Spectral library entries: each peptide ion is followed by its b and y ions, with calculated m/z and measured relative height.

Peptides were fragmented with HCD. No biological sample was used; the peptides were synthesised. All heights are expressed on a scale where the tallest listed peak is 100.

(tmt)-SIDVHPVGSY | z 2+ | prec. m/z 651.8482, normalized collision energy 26
[781.441]=100 "b5"
[758.383]=14 "y7"
[659.315]=3 "y6"
[644.382]=46 "b4"
[561.311]=15 "b9(2+)"
[545.313]=47 "b3"
[522.256]=69 "y5"
[517.795]=18 "b8(2+)"
[489.285]=33 "b7(2+)"
[439.750]=11 "b6(2+)"
[425.203]=4 "y4"
[391.224]=35 "b5(2+)"
[326.135]=3 "y3"
[182.081]=4 "y1"

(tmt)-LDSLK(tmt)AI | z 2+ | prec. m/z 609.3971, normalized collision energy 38
[875.540]=46 "y6"
[760.513]=62 "y5"
[658.397]=30 "b4"
[560.397]=35 "y3"
[545.313]=31 "b3"
[543.850]=53 "b6(2+)"
[508.331]=71 "b5(2+)"
[458.281]=100 "b2"
[343.254]=96 "b1"
[132.102]=10 "y1"

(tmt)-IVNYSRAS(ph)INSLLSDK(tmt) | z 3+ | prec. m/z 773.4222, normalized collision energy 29
[1118.662]=15 "y8"
[1033.599]=13 "b7"
[1005.578]=37 "y7"
[971.995]=25 "b15(2+)"
[891.535]=15 "y6"
[870.966]=14 "b13(2+)"
[804.503]=24 "y5"
[714.366]=28 "b10(2+)"
[691.419]=42 "y4"
[600.802]=8 "b8(2+)"
[578.335]=48 "y3"
[517.303]=12 "b7(2+)"
[491.303]=14 "y2"
[481.785]=25 "b6(2+)"
[376.276]=100 "y1"
[343.254]=25 "b1"

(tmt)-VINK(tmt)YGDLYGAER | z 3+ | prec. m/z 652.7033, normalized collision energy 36
[1627.864]=2 "y12"
[1043.479]=12 "y9"
[891.496]=22 "b12(2+)"
[880.416]=12 "y8"
[826.974]=15 "b11(2+)"
[823.394]=5 "y7"
[814.436]=29 "y12(2+)"
[791.456]=27 "b10(2+)"
[762.945]=12 "b9(2+)"
[757.894]=15 "y11(2+)"
[708.367]=61 "y6"
[700.872]=5 "y10(2+)"
[681.413]=27 "b8(2+)"
[624.871]=100 "b7(2+)"
[595.283]=7 "y5"
[567.358]=5 "b6(2+)"
[556.366]=7 "b3"
[538.847]=10 "b5(2+)"
[457.315]=17 "b4(2+)"
[442.323]=12 "b2"
[432.220]=7 "y4"
[329.239]=34 "b1"
[304.162]=2 "y2"
[175.119]=56 "y1"

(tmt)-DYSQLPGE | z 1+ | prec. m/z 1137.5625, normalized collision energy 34
[836.435]=27 "b5"
[723.351]=100 "b4"
[595.292]=37 "b3"
[508.260]=19 "b2"
[415.219]=2 "y4"
[345.197]=31 "b1"
[302.135]=10 "y3"

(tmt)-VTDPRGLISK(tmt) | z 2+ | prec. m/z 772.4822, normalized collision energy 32
[999.651]=18 "y7"
[746.497]=2 "y5"
[545.313]=27 "b3"
[500.329]=100 "y7(2+)"
[463.308]=1 "y2"
[376.276]=2 "y1"
[329.239]=2 "b1"

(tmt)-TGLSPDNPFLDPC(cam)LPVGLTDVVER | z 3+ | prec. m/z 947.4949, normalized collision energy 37
[1569.794]=9 "y14"
[1454.767]=45 "y13"
[1386.710]=23 "b11"
[1357.714]=5 "y12"
[1271.683]=9 "b10"
[1197.684]=10 "y11"
[1158.599]=13 "b9"
[1084.600]=100 "y10"
[1011.531]=3 "b8"
[987.547]=7 "y9"
[915.477]=23 "y16(2+)"
[914.478]=92 "b7"
[888.479]=26 "y8"
[831.457]=5 "y7"
[800.435]=39 "b6"
[718.373]=11 "y6"
[617.325]=3 "y5"
[599.346]=2 "y11(2+)"
[588.355]=50 "b4"
[542.803]=5 "y10(2+)"
[502.298]=30 "y4"
[501.323]=23 "b3"
[403.230]=6 "y3"
[388.239]=5 "b2"
[331.218]=5 "b1"
[304.162]=4 "y2"
[175.119]=22 "y1"

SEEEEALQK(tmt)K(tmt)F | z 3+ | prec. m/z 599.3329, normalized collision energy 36
[790.458]=100 "y9(2+)"
[725.937]=97 "y8(2+)"
[661.416]=90 "y7(2+)"
[596.895]=97 "y6(2+)"
[561.376]=100 "y5(2+)"
[523.344]=61 "y2"
[504.834]=71 "y4(2+)"
[440.805]=39 "y3(2+)"
[346.124]=23 "b3"
[217.082]=90 "b2"
[166.086]=32 "y1"

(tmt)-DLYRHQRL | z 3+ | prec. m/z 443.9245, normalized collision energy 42
[621.345]=18 "b3"
[553.320]=33 "y4"
[521.785]=9 "b6(2+)"
[493.288]=14 "y7(2+)"
[458.281]=55 "b2"
[457.756]=7 "b5(2+)"
[436.746]=49 "y6(2+)"
[416.262]=21 "y3"
[389.226]=22 "b4(2+)"
[345.197]=100 "b1"
[288.203]=6 "y2"
[277.164]=4 "y4(2+)"
[132.102]=4 "y1"

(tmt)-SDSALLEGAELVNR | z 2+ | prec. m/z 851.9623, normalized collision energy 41
[1386.722]=9 "y13"
[1315.694]=5 "b11"
[1271.695]=44 "y12"
[1202.610]=27 "b10"
[1184.663]=13 "y11"
[1113.626]=13 "y10"
[1073.568]=15 "b9"
[1002.531]=21 "b8"
[1000.542]=19 "y9"
[945.509]=27 "b7"
[887.458]=18 "y8"
[816.466]=42 "b6"
[758.416]=56 "y7"
[703.382]=100 "b5"
[701.394]=6 "y6"
[630.357]=5 "y5"
[590.298]=75 "b4"
[519.261]=40 "b3"
[501.314]=42 "y4"
[432.229]=82 "b2"
[388.230]=11 "y3"
[317.202]=19 "b1"
[289.162]=13 "y2"
[175.119]=65 "y1"

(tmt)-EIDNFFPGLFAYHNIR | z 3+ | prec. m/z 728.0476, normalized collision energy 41
[1334.700]=1 "y11"
[1187.632]=32 "y10"
[1149.578]=2 "b8"
[1092.556]=2 "b7"
[1090.579]=12 "y9"
[1033.558]=5 "y8"
[995.504]=12 "b6"
[920.474]=20 "y7"
[848.435]=44 "b5"
[773.405]=20 "y6"
[702.368]=48 "y5"
[701.367]=100 "b4"
[587.324]=62 "b3"
[539.305]=16 "y4"
[472.297]=13 "b2"
[460.741]=3 "y7(2+)"
[402.246]=8 "y3"
[359.213]=22 "b1"
[351.688]=2 "y5(2+)"
[288.203]=4 "y2"
[270.156]=4 "y4(2+)"
[175.119]=11 "y1"

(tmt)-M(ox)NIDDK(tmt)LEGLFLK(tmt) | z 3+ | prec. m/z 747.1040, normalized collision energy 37
[1864.029]=3 "b12"
[1863.099]=4 "y12"
[1048.660]=10 "y7"
[935.576]=18 "y6"
[932.053]=21 "y12(2+)"
[875.976]=5 "b11(2+)"
[875.032]=7 "y11(2+)"
[834.386]=11 "b5"
[818.490]=12 "y10(2+)"
[806.534]=38 "y5"
[802.442]=7 "b10(2+)"
[760.976]=55 "y9(2+)"
[749.512]=8 "y4"
[745.900]=5 "b9(2+)"
[719.360]=8 "b4"
[717.389]=11 "b8(2+)"
[703.463]=100 "y8(2+)"
[652.868]=6 "b7(2+)"
[636.428]=34 "y3"
[604.333]=3 "b3"
[596.326]=6 "b6(2+)"
[491.249]=4 "b2"
[489.360]=28 "y2"
[377.206]=7 "b1"
[376.276]=47 "y1"

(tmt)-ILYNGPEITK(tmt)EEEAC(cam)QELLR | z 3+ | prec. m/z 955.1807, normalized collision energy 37
[1734.889]=6 "y12"
[1633.842]=6 "y11"
[1345.212]=16 "b19(2+)"
[1288.670]=5 "b18(2+)"
[1276.584]=19 "y10"
[1261.144]=25 "y19(2+)"
[1232.128]=12 "b17(2+)"
[1230.693]=4 "b9"
[1204.602]=22 "y18(2+)"
[1167.606]=6 "b16(2+)"
[1147.541]=20 "y9"
[1129.646]=6 "b8"
[1123.070]=19 "y17(2+)"
[1103.577]=7 "b15(2+)"
[1066.049]=26 "y16(2+)"
[1037.538]=17 "y15(2+)"
[1023.562]=10 "b14(2+)"
[1018.499]=19 "y8"
[1016.561]=21 "b7"
[988.043]=16 "b13(2+)"
[924.490]=17 "y13(2+)"
[923.522]=21 "b12(2+)"
[889.456]=28 "y7"
[887.519]=2 "b6"
[867.948]=14 "y12(2+)"
[859.000]=12 "b11(2+)"
[818.419]=13 "y6"
[817.424]=10 "y11(2+)"
[794.479]=9 "b10(2+)"
[790.466]=26 "b5"
[733.445]=34 "b4"
[658.388]=7 "y5"
[619.402]=36 "b3"
[530.330]=7 "y4"
[456.338]=73 "b2"
[401.287]=21 "y3"
[343.254]=100 "b1"
[288.203]=7 "y2"
[175.119]=57 "y1"

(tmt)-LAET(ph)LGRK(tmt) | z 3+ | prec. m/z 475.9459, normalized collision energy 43
[543.334]=77 "b3"
[414.291]=84 "b2"
[376.276]=100 "y1"
[351.745]=37 "y4(2+)"
[343.254]=67 "b1"
[295.203]=20 "y3(2+)"
[266.692]=7 "y2(2+)"